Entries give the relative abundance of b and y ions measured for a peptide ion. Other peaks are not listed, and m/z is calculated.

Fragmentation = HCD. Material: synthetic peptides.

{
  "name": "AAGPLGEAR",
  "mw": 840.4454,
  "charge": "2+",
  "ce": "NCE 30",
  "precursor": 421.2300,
  "peakList": [[143.0815, 221, "b2+"], [175.1190, 51, "y1+"], [200.1030, 70, "b3+"], [246.1561, 208, "y2+"], [273.1557, 27, "y5++"], [297.1557, 14, "b4+"], [321.6821, 757, "y6++"], [350.1928, 227, "y7++"], [375.1987, 72, "y3+"], [385.7114, 18, "y8++"], [410.2398, 6, "b5+"], [432.2201, 999, "y4+"], [545.3042, 665, "y5+"], [642.3569, 287, "y6+"], [699.3784, 648, "y7+"], [770.4155, 85, "y8+"]]
}

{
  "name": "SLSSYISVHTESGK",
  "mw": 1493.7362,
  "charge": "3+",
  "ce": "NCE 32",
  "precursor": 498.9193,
  "peakList": [[147.1128, 67, "y1+"], [201.1234, 410, "b2+"], [204.1343, 62, "y2+"], [288.1554, 35, "b3+"], [291.1663, 151, "y3+"], [329.6614, 79, "y6++"], [379.1956, 22, "y7++"], [420.2089, 88, "y4+"], [422.7116, 144, "y8++"], [479.2536, 234, "y9++"], [521.2566, 262, "y5+"], [538.2507, 18, "b5+"], [560.7853, 164, "y10++"], [604.3013, 151, "y11++"], [647.8173, 269, "y12++"], [658.3155, 444, "y6+"], [757.3839, 195, "y7+"], [844.4159, 999, "y8+"], [957.5000, 342, "y9+"], [1120.5634, 85, "y10+"]]
}

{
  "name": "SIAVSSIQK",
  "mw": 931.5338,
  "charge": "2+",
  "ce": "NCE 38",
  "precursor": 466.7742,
  "peakList": [[147.1128, 236, "y1+"], [201.1234, 999, "b2+"], [272.1605, 332, "b3+"], [275.1714, 417, "y2+"], [388.2554, 142, "y3+"], [458.2609, 102, "b5+"], [475.2875, 267, "y4+"], [545.2930, 42, "b6+"], [562.3195, 695, "y5+"], [661.3879, 279, "y6+"], [732.4250, 979, "y7+"]]
}

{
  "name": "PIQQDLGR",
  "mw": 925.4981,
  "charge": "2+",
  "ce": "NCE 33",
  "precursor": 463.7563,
  "peakList": [[175.1190, 240, "y1+"], [211.1441, 214, "b2+"], [232.1404, 78, "y2+"], [339.2027, 98, "b3+"], [345.2245, 281, "y3+"], [415.2299, 34, "y7++"], [460.2514, 152, "y4+"], [588.3100, 296, "y5+"], [716.3686, 999, "y6+"], [829.4526, 445, "y7+"]]
}

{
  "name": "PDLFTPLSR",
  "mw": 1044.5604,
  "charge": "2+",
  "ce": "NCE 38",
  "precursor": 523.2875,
  "peakList": [[175.1190, 222, "y1+"], [213.0870, 999, "b2+"], [262.1510, 24, "y2+"], [326.1711, 331, "b3+"], [375.2350, 17, "y3+"], [472.2878, 499, "y4+"], [573.3355, 418, "y5+"], [720.4039, 530, "y6+"], [833.4880, 412, "y7+"], [871.4560, 17, "b8+"], [948.5149, 483, "y8+"]]
}

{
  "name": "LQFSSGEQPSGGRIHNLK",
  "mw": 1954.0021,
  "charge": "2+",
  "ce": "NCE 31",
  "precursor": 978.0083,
  "peakList": [[147.1128, 49, "y1+"], [242.1499, 528, "b2+"], [374.2398, 110, "y3+"], [389.2183, 113, "b3+"], [511.2987, 110, "y4+"], [696.8707, 55, "y13++"], [740.3868, 50, "y14++"], [783.9028, 119, "y15++"], [791.3920, 51, "b15++"], [848.4135, 264, "b16++"], [857.4370, 341, "y16++"], [877.4050, 104, "b8+"], [894.5268, 51, "y8+"], [904.9556, 50, "b17++"], [921.4663, 65, "y17++"], [981.5588, 98, "y9+"], [1078.6116, 999, "y10+"], [1206.6702, 255, "y11+"], [1335.7128, 99, "y12+"], [1392.7343, 147, "y13+"], [1444.7179, 54, "b14+"], [1479.7662, 122, "y14+"], [1566.7983, 207, "y15+"], [1581.7769, 68, "b15+"], [1713.8667, 239, "y16+"]]
}

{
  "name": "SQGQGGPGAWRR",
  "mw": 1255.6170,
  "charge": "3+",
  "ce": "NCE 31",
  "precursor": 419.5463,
  "peakList": [[175.1190, 182, "y1+"], [216.0979, 134, "b2+"], [273.1194, 21, "b3+"], [323.1826, 15, "y5++"], [371.7090, 67, "y6++"], [400.2197, 72, "y7++"], [428.7305, 263, "y8++"], [492.7597, 75, "y9++"], [521.2705, 999, "y10++"], [585.2997, 34, "y11++"], [742.4107, 12, "y6+"], [856.4537, 17, "y8+"]]
}

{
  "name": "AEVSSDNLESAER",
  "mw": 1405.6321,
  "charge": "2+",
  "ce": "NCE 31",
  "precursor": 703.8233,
  "peakList": [[175.1190, 27, "y1+"], [201.0870, 254, "b2+"], [300.1554, 55, "b3+"], [462.2307, 60, "y4+"], [591.2733, 102, "y5+"], [603.7835, 29, "y11++"], [704.3574, 999, "y6+"], [818.4003, 63, "y7+"], [933.4272, 69, "y8+"], [1020.4592, 139, "y9+"], [1107.4912, 232, "y10+"], [1206.5597, 76, "y11+"]]
}

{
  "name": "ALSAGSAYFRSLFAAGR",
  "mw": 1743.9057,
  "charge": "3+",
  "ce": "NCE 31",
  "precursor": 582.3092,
  "peakList": [[175.1190, 48, "y1+"], [185.1284, 244, "b2+"], [272.1605, 50, "b3+"], [374.2146, 10, "y4+"], [439.2538, 13, "y8++"], [512.7880, 20, "y9++"], [521.2831, 33, "y5+"], [594.3196, 56, "y10++"], [629.8382, 60, "y11++"], [673.3542, 93, "y12++"], [701.8649, 366, "y13++"], [721.3992, 20, "y7+"], [737.3835, 253, "y14++"], [780.8995, 999, "y15++"], [837.4415, 24, "y16++"]]
}

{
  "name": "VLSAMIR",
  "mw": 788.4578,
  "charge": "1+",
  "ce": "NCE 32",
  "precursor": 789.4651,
  "peakList": [[175.1190, 999, "y1+"], [213.1598, 261, "b2+"], [288.2030, 119, "y2+"], [371.2289, 150, "b4+"], [490.2806, 103, "y4+"], [502.2694, 460, "b5+"], [615.3535, 235, "b6+"]]
}